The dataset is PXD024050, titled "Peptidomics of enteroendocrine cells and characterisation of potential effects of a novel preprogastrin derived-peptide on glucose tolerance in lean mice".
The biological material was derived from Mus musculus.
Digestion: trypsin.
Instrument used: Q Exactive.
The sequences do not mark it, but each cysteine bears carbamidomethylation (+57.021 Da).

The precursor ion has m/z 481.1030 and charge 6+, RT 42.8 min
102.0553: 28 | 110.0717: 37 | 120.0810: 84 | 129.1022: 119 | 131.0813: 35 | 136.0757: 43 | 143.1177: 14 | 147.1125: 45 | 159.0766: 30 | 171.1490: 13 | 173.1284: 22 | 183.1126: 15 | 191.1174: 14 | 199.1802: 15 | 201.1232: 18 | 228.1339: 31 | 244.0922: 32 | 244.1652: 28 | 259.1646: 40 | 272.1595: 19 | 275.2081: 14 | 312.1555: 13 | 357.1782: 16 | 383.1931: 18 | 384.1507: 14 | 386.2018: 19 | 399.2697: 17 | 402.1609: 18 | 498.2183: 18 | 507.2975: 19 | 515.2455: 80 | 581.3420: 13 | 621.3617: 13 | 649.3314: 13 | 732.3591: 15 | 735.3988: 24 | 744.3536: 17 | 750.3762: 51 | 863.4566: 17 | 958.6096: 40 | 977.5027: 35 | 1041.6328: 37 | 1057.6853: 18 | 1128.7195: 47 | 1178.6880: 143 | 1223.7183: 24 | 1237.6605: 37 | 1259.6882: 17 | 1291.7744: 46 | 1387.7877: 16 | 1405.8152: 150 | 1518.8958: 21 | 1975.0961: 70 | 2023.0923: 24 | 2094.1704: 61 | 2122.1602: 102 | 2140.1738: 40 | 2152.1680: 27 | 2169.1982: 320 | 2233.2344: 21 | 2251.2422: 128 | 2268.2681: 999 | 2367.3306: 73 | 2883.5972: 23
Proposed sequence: SAINEVVTREYTINIHKRIHGVGFK
Probability correct: 99%
Mods: none; Chemical formula: C129H209N39O36; Matched intensity: 74%; Bonds covered: 13 of 24; Protein: Large ribosomal subunit protein eL31 (Rpl31, P62900); Location: 15-39; Taxon: Mus musculus; Measured neutral mass: 2880.574 Da
Explained peaks: 102.0553 -> imm. E; 110.0717 -> imm. H; 120.0810 -> imm. F; 129.1022 -> y1-H2O; 131.0813 -> a2; 136.0757 -> imm. Y; 147.1125 -> y1; 159.0766 -> b2; 173.1284 -> internal VT-CO; 183.1126 -> internal VT-H2O; 201.1232 -> internal VT; 228.1339 -> internal IN; 244.0922 -> internal NE; 244.1652 -> a3; 272.1595 -> b3; 357.1782 -> internal INE; 386.2018 -> b4; 498.2183 -> b5-NH3; 507.2975 -> y5; 515.2455 -> b5; 1041.6328 -> y9; 1178.6880 -> y10; 1291.7744 -> y11; 1405.8152 -> y12; 1518.8958 -> y13; 2152.1680 -> y18-NH3; 2169.1982 -> y18; 2251.2422 -> y19-NH3; 2268.2681 -> y19; 2367.3306 -> y20